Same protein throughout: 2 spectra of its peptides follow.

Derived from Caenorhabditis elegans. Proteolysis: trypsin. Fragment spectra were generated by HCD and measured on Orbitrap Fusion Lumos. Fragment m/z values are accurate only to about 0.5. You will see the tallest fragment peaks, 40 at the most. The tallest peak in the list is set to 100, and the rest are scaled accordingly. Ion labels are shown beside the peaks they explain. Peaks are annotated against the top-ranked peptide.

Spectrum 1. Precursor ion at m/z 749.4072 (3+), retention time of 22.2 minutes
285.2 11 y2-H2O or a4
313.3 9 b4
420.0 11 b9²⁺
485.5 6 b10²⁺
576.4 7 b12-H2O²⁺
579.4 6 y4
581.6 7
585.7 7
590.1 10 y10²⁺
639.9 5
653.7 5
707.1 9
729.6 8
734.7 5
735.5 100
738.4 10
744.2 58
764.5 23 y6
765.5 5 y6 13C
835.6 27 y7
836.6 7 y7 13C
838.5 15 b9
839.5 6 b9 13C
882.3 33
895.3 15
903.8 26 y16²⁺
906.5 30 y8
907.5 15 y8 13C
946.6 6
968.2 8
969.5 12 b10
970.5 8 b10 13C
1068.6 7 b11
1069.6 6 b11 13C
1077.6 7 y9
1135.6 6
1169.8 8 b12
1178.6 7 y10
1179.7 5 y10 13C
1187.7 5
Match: AAGLKPTQAMVTK[+43.0058]AAGQEFKR, 90%

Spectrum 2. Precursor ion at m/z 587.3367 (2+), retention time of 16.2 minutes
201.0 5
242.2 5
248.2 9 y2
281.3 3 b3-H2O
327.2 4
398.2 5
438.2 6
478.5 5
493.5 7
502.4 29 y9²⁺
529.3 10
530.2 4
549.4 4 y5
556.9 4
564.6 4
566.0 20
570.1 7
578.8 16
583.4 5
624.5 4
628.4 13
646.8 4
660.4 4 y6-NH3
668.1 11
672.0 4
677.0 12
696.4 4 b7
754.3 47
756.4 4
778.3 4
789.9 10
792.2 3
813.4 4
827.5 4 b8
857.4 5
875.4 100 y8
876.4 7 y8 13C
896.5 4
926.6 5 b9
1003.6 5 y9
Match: GLKPTQAMVTK, 99%

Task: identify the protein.
Myosin, essential light chain (mlc-3, P53014).

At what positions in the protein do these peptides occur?
AAGLKPTQAMVTKAAGQEFKR (35-55), GLKPTQAMVTK (37-47).

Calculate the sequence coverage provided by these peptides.
Together they cover 21 out of 153 residues (14%).